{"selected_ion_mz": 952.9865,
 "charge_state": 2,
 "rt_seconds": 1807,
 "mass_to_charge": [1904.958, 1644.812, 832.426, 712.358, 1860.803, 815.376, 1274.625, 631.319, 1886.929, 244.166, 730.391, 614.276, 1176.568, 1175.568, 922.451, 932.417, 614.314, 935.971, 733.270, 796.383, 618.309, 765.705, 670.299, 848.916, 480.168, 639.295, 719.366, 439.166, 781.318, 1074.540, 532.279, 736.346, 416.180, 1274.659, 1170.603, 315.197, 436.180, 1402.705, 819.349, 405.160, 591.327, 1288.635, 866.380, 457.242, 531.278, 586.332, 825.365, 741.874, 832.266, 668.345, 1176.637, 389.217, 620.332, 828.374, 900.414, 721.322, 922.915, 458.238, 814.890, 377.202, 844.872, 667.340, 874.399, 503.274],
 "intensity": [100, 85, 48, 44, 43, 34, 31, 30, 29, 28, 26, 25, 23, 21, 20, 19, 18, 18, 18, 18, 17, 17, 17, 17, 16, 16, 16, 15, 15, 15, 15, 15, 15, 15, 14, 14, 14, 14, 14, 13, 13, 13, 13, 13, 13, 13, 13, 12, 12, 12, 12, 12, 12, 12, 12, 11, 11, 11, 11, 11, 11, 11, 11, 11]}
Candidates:
1) FIQNQVDEVLTSSEAPK (prob. 50%)
2) FIQNQVDEVITSSEAPK (prob. 50%)
The sequence fits with Ile and with Leu.
Observed mass: 1903.958 Da
Peak assignments (first sequence): 244.166 y2+, 315.197 y3+, 389.217 b3+, 405.160 int TSSE, 531.278 y5+, 618.309 y6+, 631.319 b5+, 719.366 y7+, 730.391 b6+, 828.374 b7-NH3+, 832.426 y8+, 1175.568 y11+, 1176.568 y11+ isotope, 1274.659 y12+, 1402.705 y13+, 1644.812 y15+, 1904.958 parent+

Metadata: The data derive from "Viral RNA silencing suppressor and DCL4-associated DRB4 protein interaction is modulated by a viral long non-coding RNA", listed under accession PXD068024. The sample was sourced from Nicotiana benthamiana. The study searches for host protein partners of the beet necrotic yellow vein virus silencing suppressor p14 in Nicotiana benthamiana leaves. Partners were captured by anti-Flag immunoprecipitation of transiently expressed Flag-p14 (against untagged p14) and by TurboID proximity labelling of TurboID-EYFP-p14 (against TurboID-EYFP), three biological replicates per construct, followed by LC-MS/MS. Recorded for this sample: material: leaf; treatment: TurboID-EYFP-p14 (bait); extract: streptavidin enrichment of biotinylated proteins; dose: 200 µM biotin; time: 40 h post-infiltration plus 6 h biotin; method: timsTOF Pro 2, DDA. Protease: trypsin.